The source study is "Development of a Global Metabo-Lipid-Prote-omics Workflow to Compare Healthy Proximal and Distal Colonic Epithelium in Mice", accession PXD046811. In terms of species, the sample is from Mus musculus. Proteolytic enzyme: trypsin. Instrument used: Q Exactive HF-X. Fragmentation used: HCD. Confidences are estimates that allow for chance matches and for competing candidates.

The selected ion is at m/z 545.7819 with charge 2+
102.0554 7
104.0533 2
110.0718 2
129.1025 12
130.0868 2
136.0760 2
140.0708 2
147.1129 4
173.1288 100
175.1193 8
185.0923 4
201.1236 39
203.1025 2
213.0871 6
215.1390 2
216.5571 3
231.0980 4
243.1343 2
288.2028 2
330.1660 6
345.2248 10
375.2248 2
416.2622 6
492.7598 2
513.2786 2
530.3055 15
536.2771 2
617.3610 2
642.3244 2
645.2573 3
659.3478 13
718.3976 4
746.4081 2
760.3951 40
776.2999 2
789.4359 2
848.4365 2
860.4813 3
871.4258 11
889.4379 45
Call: ETAATEIVEK (probable)
Mods: none
Monoisotopic mass: 1089.5554 Da
Precursor error: -5.6 ppm
Explained intensity: 12%
Cleavages seen: 5 of 9
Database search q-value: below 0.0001
Taxon: Mus musculus
Observed mass: 1089.549 Da
Labelled peaks:
ion	m/z
y1	147.1129
y3	375.2248
y6	718.3976
y7	789.4359
y8	860.4813
b2	231.0980
y1-H2O	129.1025
y1-NH3	130.0868
b2-H2O	213.0871
a1	102.0554
a2	203.1025
Probably mixed in: SLETENAGLR, charge 2, m/z 545.28; its peaks: y1 175.1193, b2 201.1236, y2 288.2028, b3 330.1660, y3 345.2248, y4 416.2622, y5 530.3055, y6 659.3478, y7 760.3951, y8 889.4379